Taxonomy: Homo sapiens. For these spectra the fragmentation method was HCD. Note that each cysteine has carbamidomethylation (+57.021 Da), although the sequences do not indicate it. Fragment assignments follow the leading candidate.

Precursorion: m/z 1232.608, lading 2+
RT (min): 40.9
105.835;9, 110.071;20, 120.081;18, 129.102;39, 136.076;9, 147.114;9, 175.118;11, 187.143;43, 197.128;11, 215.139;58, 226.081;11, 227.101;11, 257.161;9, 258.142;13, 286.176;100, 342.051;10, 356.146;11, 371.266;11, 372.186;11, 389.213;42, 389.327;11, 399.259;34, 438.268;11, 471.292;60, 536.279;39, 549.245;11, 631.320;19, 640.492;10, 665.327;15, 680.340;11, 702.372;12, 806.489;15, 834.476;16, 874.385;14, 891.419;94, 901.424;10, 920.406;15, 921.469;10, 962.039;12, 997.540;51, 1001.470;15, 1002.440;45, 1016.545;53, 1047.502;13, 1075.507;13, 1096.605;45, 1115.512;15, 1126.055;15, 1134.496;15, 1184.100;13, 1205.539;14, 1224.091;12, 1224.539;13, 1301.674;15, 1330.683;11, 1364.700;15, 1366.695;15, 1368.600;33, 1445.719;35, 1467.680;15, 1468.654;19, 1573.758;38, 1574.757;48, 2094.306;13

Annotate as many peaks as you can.
147.114 y1; 389.213 y3; 536.279 y4; 665.327 y5; 891.419 y7; 1134.496 y9; 1205.539 y10; 1368.600 y11; 1467.680 y12; 215.139 b2; 286.176 b3; 399.259 b4; 834.476 b9; 997.540 b10; 1096.605 b11; 1445.719 b14; 129.102 y1-H2O; 257.161 y2-H2O; 258.142 y2-NH3; 372.186 y3-NH3; 874.385 y7-NH3; 1001.470 y8-H2O; 1002.440 y8-NH3; 197.128 b2-H2O; 187.143 a2; 371.266 a4; 806.489 a9; 1224.091 prec-NH3++; 227.101 int(PE); 356.146 int(PEE); 110.071 imm. H; 120.081 imm. F; 136.076 imm. Y

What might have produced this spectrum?
TIAILGAGHYVYADQPEEFNQK (confidence 0.99)